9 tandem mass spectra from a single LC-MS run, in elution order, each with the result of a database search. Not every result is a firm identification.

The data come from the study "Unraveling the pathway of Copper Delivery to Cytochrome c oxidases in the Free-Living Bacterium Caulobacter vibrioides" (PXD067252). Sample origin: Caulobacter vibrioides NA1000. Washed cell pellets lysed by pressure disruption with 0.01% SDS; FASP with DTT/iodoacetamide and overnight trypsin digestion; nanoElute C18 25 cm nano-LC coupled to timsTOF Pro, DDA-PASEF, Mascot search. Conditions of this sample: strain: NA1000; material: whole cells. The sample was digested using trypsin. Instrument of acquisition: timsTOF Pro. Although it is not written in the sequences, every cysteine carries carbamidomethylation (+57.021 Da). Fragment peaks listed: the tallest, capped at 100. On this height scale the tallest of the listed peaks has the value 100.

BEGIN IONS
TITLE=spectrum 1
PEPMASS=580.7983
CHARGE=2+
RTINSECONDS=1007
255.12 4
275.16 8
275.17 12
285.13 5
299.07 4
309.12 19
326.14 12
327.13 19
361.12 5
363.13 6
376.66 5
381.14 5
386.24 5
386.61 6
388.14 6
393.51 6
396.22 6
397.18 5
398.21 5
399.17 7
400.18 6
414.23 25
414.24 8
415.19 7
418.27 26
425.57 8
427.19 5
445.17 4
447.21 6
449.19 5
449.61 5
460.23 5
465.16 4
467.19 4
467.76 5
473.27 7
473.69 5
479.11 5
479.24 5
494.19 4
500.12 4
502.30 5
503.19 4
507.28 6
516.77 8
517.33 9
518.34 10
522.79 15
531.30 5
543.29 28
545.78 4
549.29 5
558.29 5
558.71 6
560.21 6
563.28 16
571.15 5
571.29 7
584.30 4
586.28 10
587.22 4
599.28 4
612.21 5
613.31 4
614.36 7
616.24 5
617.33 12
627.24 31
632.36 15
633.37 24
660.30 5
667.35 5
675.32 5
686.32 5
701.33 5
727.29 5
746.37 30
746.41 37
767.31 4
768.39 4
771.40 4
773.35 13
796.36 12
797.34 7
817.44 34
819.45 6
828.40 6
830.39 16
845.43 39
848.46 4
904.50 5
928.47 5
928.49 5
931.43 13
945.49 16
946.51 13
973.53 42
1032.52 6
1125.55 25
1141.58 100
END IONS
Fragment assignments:
418.27 → y4
517.33 → y5
632.36 → y6
746.41 → y7
817.44 → y8
945.49 → y9
1032.52 → y10
516.77 → y10 2+
415.19 → b4
614.36 → y6-H2O
928.47 → y9-NH3
326.14 → b3-H2O
327.13 → b3-NH3
397.18 → b4-H2O
627.24 → b6-NH3
796.36 → b8-H2O
797.34 → b8-NH3
400.18 → ANDV internal
Proposed sequence: QSQANDVAISK
Confidence: 0.99
Modifications: none; Cleavages seen: 7 of 10; Protein: Cation/multidrug efflux pump, AcrB family (acrB3, A0A0H3C7I8); Order not fixed by the main ion series: A8-K11
Probable second peptide in the scan: DAKVEDNIAGK (2+), giving y3 275.17, y6 617.33, y7 746.37, y9 973.53

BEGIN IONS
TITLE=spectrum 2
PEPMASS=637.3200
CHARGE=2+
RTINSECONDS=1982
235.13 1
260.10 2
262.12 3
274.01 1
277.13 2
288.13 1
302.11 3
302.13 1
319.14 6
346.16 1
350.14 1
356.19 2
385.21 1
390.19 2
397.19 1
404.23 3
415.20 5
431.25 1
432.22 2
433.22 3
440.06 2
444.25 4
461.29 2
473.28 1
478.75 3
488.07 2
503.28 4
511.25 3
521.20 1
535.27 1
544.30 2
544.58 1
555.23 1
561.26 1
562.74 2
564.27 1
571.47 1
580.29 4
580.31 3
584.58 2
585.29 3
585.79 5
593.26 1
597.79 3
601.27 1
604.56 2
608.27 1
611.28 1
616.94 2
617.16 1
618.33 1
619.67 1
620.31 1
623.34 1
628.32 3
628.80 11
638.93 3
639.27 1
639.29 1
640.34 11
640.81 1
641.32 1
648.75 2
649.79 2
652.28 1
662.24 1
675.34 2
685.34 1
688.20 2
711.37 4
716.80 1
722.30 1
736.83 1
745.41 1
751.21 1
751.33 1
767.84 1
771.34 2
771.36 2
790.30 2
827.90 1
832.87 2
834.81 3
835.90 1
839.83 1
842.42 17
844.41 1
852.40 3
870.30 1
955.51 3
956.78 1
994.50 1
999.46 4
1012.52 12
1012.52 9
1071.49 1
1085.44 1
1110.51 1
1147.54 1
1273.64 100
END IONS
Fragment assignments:
503.28 → y5
640.34 → y6
711.37 → y7
356.19 → y7 2+
842.42 → y8
955.51 → y9
1012.52 → y10
262.12 → b2
319.14 → b3
432.22 → b4
771.36 → b7
999.46 → b9
564.27 → b11 2+
994.50 → y10-H2O
302.11 → b3-NH3
415.20 → b4-NH3
1110.51 → b11-NH3
404.23 → a4
628.32 → p-H2O 2+
628.80 → p-NH3 2+
1273.64 → p
Proposed sequence: NFGIMAHIDAGK
Confidence: 0.99
Modifications: none; Cleavages seen: 8 of 11; Protein: Elongation factor G (fusA, B8H414); Order not fixed by the main ion series: N1-F2, I8-D9, A10-G11

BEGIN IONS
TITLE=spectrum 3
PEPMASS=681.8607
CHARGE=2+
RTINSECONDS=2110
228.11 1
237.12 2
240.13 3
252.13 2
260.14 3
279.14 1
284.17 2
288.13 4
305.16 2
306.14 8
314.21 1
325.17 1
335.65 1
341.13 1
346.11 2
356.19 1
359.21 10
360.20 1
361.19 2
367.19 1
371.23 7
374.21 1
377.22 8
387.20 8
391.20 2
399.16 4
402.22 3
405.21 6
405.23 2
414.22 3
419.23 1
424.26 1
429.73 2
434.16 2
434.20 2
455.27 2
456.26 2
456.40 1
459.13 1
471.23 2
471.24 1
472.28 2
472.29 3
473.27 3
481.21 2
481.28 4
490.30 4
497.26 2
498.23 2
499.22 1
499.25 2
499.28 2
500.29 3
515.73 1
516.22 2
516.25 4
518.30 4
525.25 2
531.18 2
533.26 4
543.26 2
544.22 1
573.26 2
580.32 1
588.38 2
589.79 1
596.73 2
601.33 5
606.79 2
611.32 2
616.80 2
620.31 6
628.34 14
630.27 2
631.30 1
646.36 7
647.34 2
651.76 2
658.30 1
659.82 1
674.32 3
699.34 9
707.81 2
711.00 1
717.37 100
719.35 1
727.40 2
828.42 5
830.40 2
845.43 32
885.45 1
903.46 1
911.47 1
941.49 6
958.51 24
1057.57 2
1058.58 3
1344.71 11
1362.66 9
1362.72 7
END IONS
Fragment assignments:
620.31 → y5
717.37 → y6
845.43 → y7
958.51 → y8
1057.57 → y9
306.14 → b3
405.21 → b4
518.30 → b5
646.36 → b6
414.22 → y7-H2O 2+
941.49 → y8-NH3
471.24 → y8-NH3 2+
288.13 → b3-H2O
387.20 → b4-H2O
500.29 → b5-H2O
628.34 → b6-H2O
490.30 → a5
1362.72 → p
314.21 → TVL internal
371.23 → GTVL internal
543.26 → PMSVQ internal
Proposed sequence: FGTVLQPMSVQR
Confidence: 0.90
Modifications: none; Cleavages seen: 5 of 11; Protein: Lipid A biosynthesis lauroyl acyltransferase (CCNA_02333, A0A0H3C8T4); Order not fixed by the main ion series: F1-T3, M8-R12

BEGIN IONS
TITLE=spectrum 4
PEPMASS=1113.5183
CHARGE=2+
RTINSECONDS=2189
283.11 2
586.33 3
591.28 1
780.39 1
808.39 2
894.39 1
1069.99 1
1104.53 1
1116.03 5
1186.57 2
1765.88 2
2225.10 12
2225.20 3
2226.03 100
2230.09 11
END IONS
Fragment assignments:
586.33 → y5
1186.57 → y10
1765.88 → y15
1069.99 → y19 2+
1104.53 → p-H2O 2+
2226.03 → p
Proposed sequence: SGSNDFTFALHGNYEPNSLR
Confidence: 0.60

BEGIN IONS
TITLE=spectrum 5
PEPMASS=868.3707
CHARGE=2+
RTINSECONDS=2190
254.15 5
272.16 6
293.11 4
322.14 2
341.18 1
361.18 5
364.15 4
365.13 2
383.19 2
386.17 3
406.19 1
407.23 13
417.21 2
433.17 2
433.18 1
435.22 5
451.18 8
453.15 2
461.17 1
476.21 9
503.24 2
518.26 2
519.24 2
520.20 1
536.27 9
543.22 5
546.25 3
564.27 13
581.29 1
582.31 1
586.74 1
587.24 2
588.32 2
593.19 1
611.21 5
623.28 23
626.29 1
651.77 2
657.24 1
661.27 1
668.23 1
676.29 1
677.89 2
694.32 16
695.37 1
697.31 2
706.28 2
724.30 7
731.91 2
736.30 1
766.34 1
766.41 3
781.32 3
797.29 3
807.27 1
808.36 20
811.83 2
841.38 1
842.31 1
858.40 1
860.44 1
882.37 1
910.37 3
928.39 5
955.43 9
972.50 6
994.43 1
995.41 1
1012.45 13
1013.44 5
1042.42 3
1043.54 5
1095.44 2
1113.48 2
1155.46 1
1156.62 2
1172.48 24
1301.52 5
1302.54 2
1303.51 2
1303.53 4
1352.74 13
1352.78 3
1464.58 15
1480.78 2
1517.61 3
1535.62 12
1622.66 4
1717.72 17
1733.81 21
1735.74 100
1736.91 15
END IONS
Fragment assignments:
361.18 → y3
476.21 → y4
623.28 → y5
694.32 → y6
808.36 → y7
955.43 → y8
1012.45 → y9
1172.48 → y10
586.74 → y10 2+
1301.52 → y11
1464.58 → y12
1535.62 → y13
1622.66 → y14
811.83 → y14 2+
272.16 → b3
435.22 → b4
564.27 → b5
724.30 → b6
781.32 → b7
928.39 → b8
1042.42 → b9
1113.48 → b10
994.43 → y9-H2O
995.41 → y9-NH3
1155.46 → y10-NH3
1517.61 → y13-H2O
254.15 → b3-H2O
417.21 → b4-H2O
546.25 → b5-H2O
706.28 → b6-H2O
910.37 → b8-H2O
407.23 → a4
536.27 → a5
1735.74 → p
293.11 → YE internal
322.14 → SAY internal
364.15 → AYE internal
451.18 → SAYE internal
Proposed sequence: LSAYECGFNAFDDAR
Confidence: 0.99
Modifications: only the fixed ones; Cleavages seen: 12 of 14; Protein: NADH-quinone oxidoreductase subunit A (nuoA, A0A0H3C814); Order not fixed by the main ion series: D13-R15

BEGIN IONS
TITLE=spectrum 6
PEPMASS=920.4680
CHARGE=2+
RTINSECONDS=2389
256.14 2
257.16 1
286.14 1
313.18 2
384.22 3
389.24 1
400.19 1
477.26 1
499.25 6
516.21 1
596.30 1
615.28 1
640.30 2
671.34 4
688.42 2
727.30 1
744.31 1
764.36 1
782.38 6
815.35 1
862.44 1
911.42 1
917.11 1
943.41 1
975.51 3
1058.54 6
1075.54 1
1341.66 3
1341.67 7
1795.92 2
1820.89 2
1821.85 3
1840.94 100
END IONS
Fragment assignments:
389.24 → y3
1058.54 → y9
1341.67 → y11
671.34 → y11 2+
764.36 → y13 2+
313.18 → b4
384.22 → b5
499.25 → b6
596.30 → b7
782.38 → b8
Proposed sequence: GGVVADPWPQTDDLELK
Confidence: 0.90
Modifications: none; Cleavages seen: 6 of 16; Protein: DNA ligase (ligA, B8H5Y7); Order not fixed by the main ion series: G1-V4, P9-L14, E15-K17

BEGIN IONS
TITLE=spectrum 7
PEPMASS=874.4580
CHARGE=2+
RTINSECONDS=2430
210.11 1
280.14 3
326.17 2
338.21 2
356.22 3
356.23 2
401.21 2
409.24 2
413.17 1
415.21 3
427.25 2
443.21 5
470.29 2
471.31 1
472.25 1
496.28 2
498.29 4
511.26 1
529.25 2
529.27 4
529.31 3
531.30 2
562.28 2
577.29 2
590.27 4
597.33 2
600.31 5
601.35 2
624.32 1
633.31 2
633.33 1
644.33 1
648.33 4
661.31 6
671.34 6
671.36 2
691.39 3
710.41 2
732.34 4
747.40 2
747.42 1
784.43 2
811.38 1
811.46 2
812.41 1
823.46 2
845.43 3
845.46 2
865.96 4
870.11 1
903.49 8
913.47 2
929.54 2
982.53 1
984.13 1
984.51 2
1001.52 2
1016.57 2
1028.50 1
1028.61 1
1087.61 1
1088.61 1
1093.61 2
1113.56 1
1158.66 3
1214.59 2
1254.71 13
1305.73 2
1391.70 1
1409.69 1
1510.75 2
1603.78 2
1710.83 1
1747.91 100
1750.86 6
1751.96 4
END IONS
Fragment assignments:
577.29 → y5
648.33 → y6
747.40 → y7
903.49 → y9
1016.57 → y10
1087.61 → y11
1158.66 → y12
1305.73 → y13
280.14 → b3
443.21 → b4
590.27 → b5
661.31 → b6
732.34 → b7
845.43 → b8
1001.52 → b10
472.25 → y4-H2O
415.21 → a4
562.28 → a5
633.31 → a6
865.96 → p-NH3 2+
1747.91 → p
1088.61 → y11 isotope
Proposed sequence: HAAYFAALGVVASSVER
Confidence: 0.99
Modifications: none; Cleavages seen: 9 of 16; Protein: Adenylosuccinate lyase (CCNA_02572, A0A0H3CCG5); Order not fixed by the main ion series: H1-A3, G9-V10, S13-R17

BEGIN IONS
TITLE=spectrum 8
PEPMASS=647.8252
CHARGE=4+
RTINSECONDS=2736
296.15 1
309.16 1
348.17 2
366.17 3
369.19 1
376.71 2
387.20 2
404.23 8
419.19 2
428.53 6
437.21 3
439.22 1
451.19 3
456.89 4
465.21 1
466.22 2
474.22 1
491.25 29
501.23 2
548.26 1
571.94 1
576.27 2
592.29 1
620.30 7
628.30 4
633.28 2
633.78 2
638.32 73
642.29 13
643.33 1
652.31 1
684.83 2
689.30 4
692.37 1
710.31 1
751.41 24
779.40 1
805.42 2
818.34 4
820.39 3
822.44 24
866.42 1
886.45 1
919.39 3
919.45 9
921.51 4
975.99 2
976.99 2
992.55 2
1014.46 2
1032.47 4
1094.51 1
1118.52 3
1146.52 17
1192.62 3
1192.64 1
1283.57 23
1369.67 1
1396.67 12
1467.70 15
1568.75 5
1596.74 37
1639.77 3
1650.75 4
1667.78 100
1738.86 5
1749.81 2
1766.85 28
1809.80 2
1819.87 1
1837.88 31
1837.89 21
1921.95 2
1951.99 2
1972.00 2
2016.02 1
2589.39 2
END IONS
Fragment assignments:
404.23 → y3
491.25 → y4
638.32 → y5
751.41 → y6
822.44 → y7
921.51 → y8
992.55 → y9
1192.64 → y11
366.17 → b3
437.21 → b4
689.30 → b6
818.34 → b7
919.39 → b8
1032.47 → b9
1146.52 → b10
1283.57 → b11
642.29 → b11 2+
428.53 → b11 3+
1396.67 → b12
466.22 → b12 3+
1467.70 → b13
1596.74 → b14
1667.78 → b15
1766.85 → b16
1837.88 → b17
919.45 → b17 2+
975.99 → b18 2+
387.20 → y3-NH3
474.22 → y4-NH3
620.30 → y5-H2O
805.42 → y7-NH3
348.17 → b3-H2O
451.19 → b8-H2O 2+
1014.46 → b9-H2O
633.28 → b11-H2O 2+
633.78 → b11-NH3 2+
1650.75 → b15-NH3
1749.81 → b16-NH3
1819.87 → b17-H2O
1118.52 → a10
1568.75 → a14
1639.77 → a15
1738.86 → a16
643.33 → p-H2O 4+
Proposed sequence: HVEAHDETLNHIAEAVAIFSQTR
Confidence: 0.99
Modifications: none; Cleavages seen: 17 of 22; Protein: Sensor protein DivL (divL, Q9RQQ9); Order not fixed by the main ion series: H1-E3, H5-D6, Q21-R23

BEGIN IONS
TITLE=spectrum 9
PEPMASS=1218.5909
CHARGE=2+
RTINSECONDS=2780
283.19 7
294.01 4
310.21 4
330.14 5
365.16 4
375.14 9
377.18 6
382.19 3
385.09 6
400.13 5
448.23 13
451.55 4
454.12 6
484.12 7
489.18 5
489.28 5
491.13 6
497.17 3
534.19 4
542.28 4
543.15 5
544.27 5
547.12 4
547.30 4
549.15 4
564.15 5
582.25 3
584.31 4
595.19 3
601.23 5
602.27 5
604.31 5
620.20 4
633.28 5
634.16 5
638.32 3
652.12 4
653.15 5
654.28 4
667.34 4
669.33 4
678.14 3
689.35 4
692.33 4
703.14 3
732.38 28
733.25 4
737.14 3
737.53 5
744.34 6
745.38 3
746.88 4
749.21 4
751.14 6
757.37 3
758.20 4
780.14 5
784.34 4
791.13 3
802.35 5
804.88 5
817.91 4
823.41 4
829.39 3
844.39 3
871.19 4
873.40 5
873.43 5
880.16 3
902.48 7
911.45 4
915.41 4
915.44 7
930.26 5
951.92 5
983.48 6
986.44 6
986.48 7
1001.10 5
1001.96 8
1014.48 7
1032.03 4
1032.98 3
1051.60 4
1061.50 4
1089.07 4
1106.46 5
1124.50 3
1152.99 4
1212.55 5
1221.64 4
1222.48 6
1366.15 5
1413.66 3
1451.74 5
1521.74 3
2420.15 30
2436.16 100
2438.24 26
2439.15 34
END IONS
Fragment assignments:
448.23 → y3
547.30 → y4
604.31 → y5
732.38 → y7
902.48 → y9
1221.64 → y12
1521.74 → y15
817.91 → y16 2+
489.18 → b4
802.35 → b7
915.44 → b8
986.48 → b9
873.43 → y17-H2O 2+
784.34 → b7-H2O
2436.16 → p
Proposed sequence: TEEEALEIANDTAFGLGAGVWSR
Confidence: 0.90
Modifications: none; Cleavages seen: 10 of 22; Protein: Aldehyde dehydrogenase (CCNA_03695, A0A0H3CCV8); Order not fixed by the main ion series: T1-E4, A5-E7, N10-D11, T12-F14, G15-L16, G17-A18, W21-R23